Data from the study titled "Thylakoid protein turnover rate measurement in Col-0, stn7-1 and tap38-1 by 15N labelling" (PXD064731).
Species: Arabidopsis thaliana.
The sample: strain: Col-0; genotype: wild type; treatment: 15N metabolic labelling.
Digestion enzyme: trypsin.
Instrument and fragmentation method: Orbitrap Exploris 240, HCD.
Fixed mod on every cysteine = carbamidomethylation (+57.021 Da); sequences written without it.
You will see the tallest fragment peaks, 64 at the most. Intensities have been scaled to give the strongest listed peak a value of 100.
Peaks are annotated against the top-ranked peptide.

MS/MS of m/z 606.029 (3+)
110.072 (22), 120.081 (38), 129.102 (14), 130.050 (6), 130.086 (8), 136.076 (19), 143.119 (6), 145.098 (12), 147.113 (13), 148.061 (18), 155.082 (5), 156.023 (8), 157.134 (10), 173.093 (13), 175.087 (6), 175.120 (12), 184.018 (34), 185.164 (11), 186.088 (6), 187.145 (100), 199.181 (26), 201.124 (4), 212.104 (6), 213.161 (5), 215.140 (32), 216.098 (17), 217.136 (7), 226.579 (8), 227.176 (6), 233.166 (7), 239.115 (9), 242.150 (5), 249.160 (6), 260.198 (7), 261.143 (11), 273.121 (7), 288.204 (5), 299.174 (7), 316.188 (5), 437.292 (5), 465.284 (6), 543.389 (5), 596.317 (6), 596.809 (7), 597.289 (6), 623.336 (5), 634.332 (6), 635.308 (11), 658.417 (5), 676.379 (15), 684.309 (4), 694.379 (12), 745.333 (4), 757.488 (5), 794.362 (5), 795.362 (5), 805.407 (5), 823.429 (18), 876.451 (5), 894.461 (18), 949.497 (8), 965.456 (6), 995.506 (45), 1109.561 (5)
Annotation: 147.113 -> y1 +K, 260.198 -> y2 +L, 187.145 -> y3^2 +I, 543.389 -> y5 +IG, 658.417 -> y6 +D, 757.488 -> y7 +V, 465.284 -> y9^2 +TA, 213.161 -> b2 +VL, 129.102 -> y1-18, 130.086 -> y1-17, 185.164 -> a2, 299.174 -> internal LAN, 110.072 -> imm H
Sequences that fit:
#1 VLANHAPIATAVDIGILK 90%
Chemical formula: C83H142N22O23 | Calculated monoisotopic mass: 1815.0618 Da | Matched intensity: 27% | Source protein: ATP synthase epsilon chain, chloroplastic (atpE, P09468) | Protein positions: 33-50 | Species: Arabidopsis thaliana | Precursor neutral mass: 1815.065 Da